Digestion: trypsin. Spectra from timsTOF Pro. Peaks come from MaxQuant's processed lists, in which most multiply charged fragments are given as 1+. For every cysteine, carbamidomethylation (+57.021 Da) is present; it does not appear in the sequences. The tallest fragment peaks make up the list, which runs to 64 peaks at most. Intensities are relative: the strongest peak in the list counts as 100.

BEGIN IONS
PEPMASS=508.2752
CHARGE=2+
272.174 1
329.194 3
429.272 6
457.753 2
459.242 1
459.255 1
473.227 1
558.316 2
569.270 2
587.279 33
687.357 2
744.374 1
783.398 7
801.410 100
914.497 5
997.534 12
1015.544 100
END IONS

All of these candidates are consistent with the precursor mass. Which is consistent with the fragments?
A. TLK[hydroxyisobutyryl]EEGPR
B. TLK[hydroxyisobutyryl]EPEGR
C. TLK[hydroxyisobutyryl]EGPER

Result: A, TLK[hydroxyisobutyryl]EEGPR.

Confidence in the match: highly likely, 90%
Assigned peaks:
| m/z | ion |
|---|---|
| 272.17 | y2 |
| 329.19 | y3 |
| 587.28 | y5 |
| 801.41 | y6 |
| 914.50 | y7 |
| 457.75 | y7^2 |
| 429.27 | b3 |
| 558.32 | b4 |
| 687.36 | b5 |
| 744.37 | b6 |
| 569.27 | y5-18 |
| 783.40 | y6-18 |
| 1015.54 | precursor |
| 473.23 | int K[hydroxyisobutyryl]EE |